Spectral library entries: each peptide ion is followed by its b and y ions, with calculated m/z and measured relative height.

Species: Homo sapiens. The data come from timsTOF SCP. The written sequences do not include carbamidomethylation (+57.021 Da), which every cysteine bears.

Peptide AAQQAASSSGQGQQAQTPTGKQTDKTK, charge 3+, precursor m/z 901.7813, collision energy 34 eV
271.140 (95) (b3), 376.255 (70) (y3),
399.199 (64) (b4), 470.236 (100) (b5),
541.273 (57) (b6), 592.330 (91) (y5),
715.337 (16) (b8), 802.369 (38) (b9),
1117.554 (57) (y22 2+), 1153.073 (86) (y23 2+),
1204.653 (88) (y11)

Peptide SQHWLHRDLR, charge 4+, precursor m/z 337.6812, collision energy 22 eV
280.169 (19) (y4 2+), 288.203 (100) (y2),
348.699 (60) (y5 2+), 403.230 (62) (y3),
498.280 (86) (y7 2+), 696.390 (49) (y5)

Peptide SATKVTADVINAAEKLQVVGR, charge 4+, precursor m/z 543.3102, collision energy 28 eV
232.140 (45) (y2), 331.209 (26) (y3),
387.703 (68) (b8 2+), 388.219 (34) (b4),
400.261 (58) (y7 2+), 430.277 (22) (y4),
437.237 (45) (b9 2+), 464.782 (32) (y8 2+),
487.287 (18) (b5), 500.301 (75) (y9 2+),
535.819 (34) (y10 2+), 558.336 (58) (y5),
588.335 (45) (b6), 592.841 (100) (y11 2+),
649.383 (64) (y12 2+), 659.372 (44) (b7),
671.420 (94) (y6), 774.399 (91) (b8),
799.515 (50) (y7), 873.468 (57) (b9),
928.557 (18) (y8), 986.552 (43) (b10),
999.595 (17) (y9)

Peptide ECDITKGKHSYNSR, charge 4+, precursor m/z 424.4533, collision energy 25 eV
376.194 (100) (y3), 382.178 (68) (y6 2+),
405.107 (34) (b3), 446.225 (34) (y7 2+),
474.736 (36) (y8 2+), 538.783 (49) (y9 2+),
539.257 (83) (y4), 589.307 (34) (y10 2+),
626.289 (38) (y5), 763.348 (42) (y6),
891.443 (37) (y7), 948.465 (29) (y8)

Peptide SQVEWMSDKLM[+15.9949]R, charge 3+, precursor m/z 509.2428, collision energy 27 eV
216.098 (41) (b2), 282.170 (100) (y4 2+),
322.154 (46) (y2), 541.760 (46) (y8 2+),
655.815 (75) (y10 2+), 678.360 (9) (y5),
765.392 (66) (y6)

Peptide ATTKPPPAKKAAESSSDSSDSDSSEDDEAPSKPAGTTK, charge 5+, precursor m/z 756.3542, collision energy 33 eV
347.200 (100) (b7 2+), 479.272 (69) (y10 2+),
499.287 (75) (b5), 543.793 (83) (y11 2+),
574.320 (76) (y6), 646.372 (60) (b13 2+),
658.820 (92) (y13 2+), 689.888 (73) (b14 2+),
723.341 (45) (y14 2+), 733.404 (72) (b15 2+),
766.857 (60) (y15 2+), 776.920 (83) (b16 2+),
810.373 (22) (y16 2+), 867.887 (73) (y17 2+),
886.499 (23) (y9), 911.403 (65) (y18 2+),
957.536 (63) (y10)

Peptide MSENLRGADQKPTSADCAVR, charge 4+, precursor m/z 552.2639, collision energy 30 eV
274.187 (30) (y2), 345.224 (32) (y3),
462.165 (17) (b4), 488.729 (100) (y9 2+),
505.255 (79) (y4), 552.777 (36) (y10 2+),
616.806 (50) (y11 2+), 620.282 (31) (y5),
664.325 (24) (b12 2+), 674.320 (28) (y12 2+),
691.319 (26) (y6), 731.350 (17) (b6),
758.365 (35) (b14 2+), 778.351 (71) (y7),
851.397 (26) (b16 2+), 879.399 (30) (y8),
976.452 (30) (y9)

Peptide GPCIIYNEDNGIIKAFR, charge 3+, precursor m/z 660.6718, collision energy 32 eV
315.112 (44) (b3), 317.705 (51) (y5 2+),
322.187 (50) (y2), 393.224 (69) (y3),
428.196 (69) (b4), 459.780 (54) (y8 2+),
517.293 (30) (y9 2+), 521.319 (74) (y4),
541.280 (38) (b5), 581.814 (49) (y10 2+),
634.404 (16) (y5), 638.836 (41) (y11 2+),
704.344 (46) (b6), 720.367 (100) (y12 2+),
747.488 (27) (y6), 776.910 (34) (y13 2+),
794.395 (12) (b14 2+), 804.509 (14) (y7),
833.452 (57) (y14 2+), 913.467 (40) (y15 2+),
918.552 (27) (y8), 1033.579 (23) (y9)

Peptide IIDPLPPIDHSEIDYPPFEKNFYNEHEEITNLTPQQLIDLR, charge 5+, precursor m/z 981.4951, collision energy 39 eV
288.203 (73) (y2), 342.202 (46) (b3),
403.230 (19) (y3), 439.255 (68) (b4),
491.788 (83) (y8 2+), 516.314 (21) (y4),
542.311 (69) (y9 2+), 552.339 (42) (b5),
629.398 (64) (y5), 757.457 (9) (y6),
982.568 (100) (y8)

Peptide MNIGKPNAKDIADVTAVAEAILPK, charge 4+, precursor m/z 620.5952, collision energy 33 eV
244.166 (51) (y2), 246.091 (26) (b2),
357.250 (100) (y3), 470.334 (21) (y4),
477.763 (62) (b9 2+), 541.371 (74) (y5),
670.413 (36) (y6), 684.851 (87) (b13 2+),
734.385 (98) (b14 2+), 741.451 (42) (y7),
826.424 (35) (b8), 840.519 (91) (y8)

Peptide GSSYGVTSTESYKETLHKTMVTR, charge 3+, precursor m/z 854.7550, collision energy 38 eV
232.093 (81) (b3), 395.156 (60) (b4),
436.742 (57) (y7 2+), 452.178 (49) (b5),
506.276 (70) (y4), 551.246 (53) (b6),
607.323 (31) (y5), 652.294 (11) (b7),
735.418 (48) (y6), 789.352 (89) (b15 2+),
861.946 (100) (y14 2+), 912.470 (67) (y15 2+),
1006.510 (54) (y17 2+), 1056.044 (39) (y18 2+),
1343.746 (42) (y11)